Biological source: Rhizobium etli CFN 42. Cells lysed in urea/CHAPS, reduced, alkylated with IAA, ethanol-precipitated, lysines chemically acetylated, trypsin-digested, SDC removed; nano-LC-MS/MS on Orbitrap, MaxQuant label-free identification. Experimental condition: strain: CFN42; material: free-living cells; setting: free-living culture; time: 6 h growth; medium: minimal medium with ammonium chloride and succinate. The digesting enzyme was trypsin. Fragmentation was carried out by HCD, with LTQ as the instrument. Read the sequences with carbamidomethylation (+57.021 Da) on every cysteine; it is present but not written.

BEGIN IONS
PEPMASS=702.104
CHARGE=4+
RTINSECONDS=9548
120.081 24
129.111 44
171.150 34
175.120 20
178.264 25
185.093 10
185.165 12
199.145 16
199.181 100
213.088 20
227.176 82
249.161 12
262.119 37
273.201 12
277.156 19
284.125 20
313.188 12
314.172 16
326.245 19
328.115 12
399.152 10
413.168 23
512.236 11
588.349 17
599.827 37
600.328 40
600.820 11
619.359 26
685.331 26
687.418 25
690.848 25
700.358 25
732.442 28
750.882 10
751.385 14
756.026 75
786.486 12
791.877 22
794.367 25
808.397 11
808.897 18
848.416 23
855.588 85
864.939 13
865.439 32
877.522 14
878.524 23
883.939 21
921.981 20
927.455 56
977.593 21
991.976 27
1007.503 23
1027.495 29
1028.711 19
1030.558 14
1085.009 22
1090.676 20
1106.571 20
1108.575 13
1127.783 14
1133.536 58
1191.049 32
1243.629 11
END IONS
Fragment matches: y1 +R (175.12); y5 (619.36); y6 +L (732.44); y8 +CD (1007.50); y9 +V (1106.57); y10 +H (1243.63); y11++ +H (690.85); y13++ +SD (791.88); y14++ +L (848.42); y15++ +A (883.94); y16++ +S (927.46); y17++ +E (991.98); y18++ +A (1027.50); y18+++ (685.33); y19++ +D (1085.01); y20++ +P (1133.54); y20+++ (756.03); y21++ +D (1191.05); y21+++ (794.37); b2 +LL (227.18); b3 +V (326.25); a2 (199.18); int(VV-CO) (171.15); int(PS) (185.09); int(VV) (199.15); int(DP) (213.09); int(PDA) (284.13); int(VVD) (314.17); int(DPD) (328.12); int(DPDA) (399.15); int(PDAE) (413.17); Imm-F (120.08)
Peptide call: LLVVDPDAESALSDHHVCDLPSFLR - near certain, 99%
Molecular formula: C123H193N33O40S
Theoretical neutral mass: 2804.3803 Da
Backbone bonds with an ion: 18 of 24
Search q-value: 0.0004
Neutral mass: 2804.387 Da